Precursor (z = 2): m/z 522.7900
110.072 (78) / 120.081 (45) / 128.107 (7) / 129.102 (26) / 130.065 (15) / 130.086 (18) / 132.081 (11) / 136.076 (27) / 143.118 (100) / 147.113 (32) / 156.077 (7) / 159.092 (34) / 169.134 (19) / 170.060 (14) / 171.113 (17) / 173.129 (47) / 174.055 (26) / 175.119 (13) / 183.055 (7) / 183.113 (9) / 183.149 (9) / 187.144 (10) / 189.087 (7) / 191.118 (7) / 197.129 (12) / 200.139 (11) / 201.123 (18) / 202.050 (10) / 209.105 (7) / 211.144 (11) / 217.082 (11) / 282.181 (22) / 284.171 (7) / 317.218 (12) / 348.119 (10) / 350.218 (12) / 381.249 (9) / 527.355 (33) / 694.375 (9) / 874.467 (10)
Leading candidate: GIW(+31.99)EPLAVK, good
PTMs: dioxidation on W3
Chemical formula: C49H77N11O14
Intensity explained: 40%
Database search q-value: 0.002
Residues the ladder does not order: G1-I2, W3-E4, P5-L6, A7-V8
Annotation: y1 (147.113) | y3 (317.218) | y5 (527.355) | y7 (874.467) | b2 (171.113) | y1-H2O (129.102) | y1-NH3 (130.086) | a2 (143.118) | PLA internal (282.181) | PLAV internal (381.249) | imm W (159.092)

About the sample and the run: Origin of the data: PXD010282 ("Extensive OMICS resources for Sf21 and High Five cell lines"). The study covers Spodoptera frugiperda and Trichoplusia ni. Sample details: strain: Sf21; material: cells; extract: tryptic peptides, high pH reversed-phase prefractionated; method: MaxQuant Andromeda peak list, HCD FTMS. The protease here was trypsin. The software merged each recognised isotope cluster into one peak at charge 1.